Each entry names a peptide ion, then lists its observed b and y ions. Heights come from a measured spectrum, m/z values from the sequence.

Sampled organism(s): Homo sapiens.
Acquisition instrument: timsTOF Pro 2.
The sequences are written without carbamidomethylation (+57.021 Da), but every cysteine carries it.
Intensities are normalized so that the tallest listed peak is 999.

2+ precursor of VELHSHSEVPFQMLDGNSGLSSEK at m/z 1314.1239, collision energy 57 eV
479.2613 537 b4
566.2933 644 b5
620.3250 454 y6
703.3522 999 b6
790.3842 520 b7
878.4214 479 y9
1018.4952 578 b9
1262.6165 528 b11
1365.6315 74 y13

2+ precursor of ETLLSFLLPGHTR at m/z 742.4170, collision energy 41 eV
231.0975 441 b2
344.1816 475 b3
457.2657 207 b4
470.2470 308 y4
544.2977 225 b5
567.2997 999 y5
680.3839 253 y6
691.3661 379 b6
793.4679 724 y7
804.4502 311 b7
940.5363 490 y8
1027.5684 854 y9
1140.6525 407 y10

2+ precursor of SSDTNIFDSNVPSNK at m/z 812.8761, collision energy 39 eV
290.0983 277 b3
391.1460 144 b4
445.2405 999 y4
505.1889 218 b5
544.3090 165 y5
618.2729 147 b6
658.3519 108 y6
745.3839 254 y7
765.3414 73 b7
860.4108 252 y8
880.3683 163 b8
967.4003 179 b9
1007.4792 284 y9
1120.5634 71 y10
1180.5117 135 b11
1234.6062 106 y11

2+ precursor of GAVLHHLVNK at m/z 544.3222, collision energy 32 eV
360.2242 590 y3
473.3082 999 y4
478.2773 669 b5
610.3671 653 y5
615.3362 354 b6
728.4202 779 b7
747.4260 566 y6
827.4886 511 b8
860.5101 598 y7
959.5785 574 y8

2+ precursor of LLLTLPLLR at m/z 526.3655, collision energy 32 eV
227.1754 75 b2
288.2030 254 y2
401.2871 247 y3
441.3072 412 b4
498.3398 999 y4
611.4239 462 y5
651.4440 200 b6
712.4716 823 y6
825.5557 730 y7
938.6397 351 y8

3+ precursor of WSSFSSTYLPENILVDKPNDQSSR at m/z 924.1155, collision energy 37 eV
274.1186 421 b2
477.2416 664 y4
523.7467 532 y9^2
595.2511 421 b5
682.2831 717 b6
803.3642 335 y7
856.4341 979 y15^2
994.5078 999 y17^2
1045.0316 526 y18^2
1046.4861 447 y9
1088.5476 664 y19^2
1132.0637 500 y20^2
1147.5524 782 b20^2
1205.5979 690 y21^2
1249.1139 828 y22^2

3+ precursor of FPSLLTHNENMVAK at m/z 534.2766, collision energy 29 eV
317.2183 24 y3
403.1973 163 y7^2
445.2445 93 b4
448.2588 98 y4
455.7427 205 b8^2
471.7267 141 y8^2
520.2640 131 b9^2
522.2505 215 y9^2
558.3286 92 b5
562.3018 89 y5
577.2855 260 b10^2
578.7926 466 y10^2
635.3347 127 y11^2
642.8057 115 b11^2
659.3763 80 b6
678.8506 999 y12^2
691.3444 143 y6
692.3399 60 b12^2
727.3770 534 y13^2
727.8585 275 b13^2
796.4352 98 b7
805.3873 139 y7
910.4781 59 b8
942.4462 267 y8
1039.5208 27 b9
1043.4939 27 y9
1153.5636 66 b10
1156.5779 106 y10
1269.6620 60 y11
1284.6041 70 b11
1356.6940 50 y12

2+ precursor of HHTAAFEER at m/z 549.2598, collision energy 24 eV
376.1728 999 b3
651.3097 896 y5
722.3468 491 y6
823.3945 514 y7
960.4534 645 y8

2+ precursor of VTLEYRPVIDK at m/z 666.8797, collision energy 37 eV
201.1234 474 b2
262.1397 259 y2
375.2238 999 y3
443.2500 470 b4
474.2922 245 y4
571.3450 719 y5
606.3134 344 b5
727.4461 252 y6
762.4145 781 b6
859.4672 211 b7
890.5094 675 y7
958.5356 310 b8
1019.5520 883 y8
1071.6198 130 b9
1132.6361 310 y9
1186.6466 211 b10
1233.6837 358 y10

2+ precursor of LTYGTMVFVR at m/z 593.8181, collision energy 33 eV
421.2558 509 y3
520.3242 609 y4
536.2715 450 b5
651.3647 999 y5
752.4124 648 y6
809.4338 681 y7
972.4971 701 y8

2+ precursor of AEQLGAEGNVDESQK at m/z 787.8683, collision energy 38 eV
275.1714 492 y2
329.1456 617 b3
442.2296 811 b4
491.2460 905 y4
499.2511 899 b5
570.2882 450 b6
606.2729 413 y5
699.3308 570 b7
705.3414 424 y6
756.3522 382 b8
819.3843 392 y7
876.4058 999 y8
969.4636 382 b10
1005.4484 241 y9
1076.4855 230 y10
1084.4906 628 b11
1133.5070 743 y11
1246.5909 471 y12

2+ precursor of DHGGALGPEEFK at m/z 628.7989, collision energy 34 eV
253.0931 660 b2
294.1812 372 y2
367.1360 167 b4
423.2238 296 y3
438.1732 632 b5
551.2573 739 b6
552.2664 202 y4
608.2787 480 b7
649.3192 402 y5
705.3315 170 b8
706.3406 999 y6
819.4247 559 y7
834.3741 273 b9
890.4618 255 y8
947.4833 215 y9
963.4166 321 b10
1004.5048 984 y10
1110.4851 139 b11

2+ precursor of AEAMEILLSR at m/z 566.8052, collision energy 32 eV
272.1241 356 b3
375.2350 403 y3
488.3191 304 y4
532.2072 416 b5
601.4032 999 y5
645.2913 540 b6
730.4457 759 y6
861.4863 210 y7
932.5234 973 y8
1061.5659 257 y9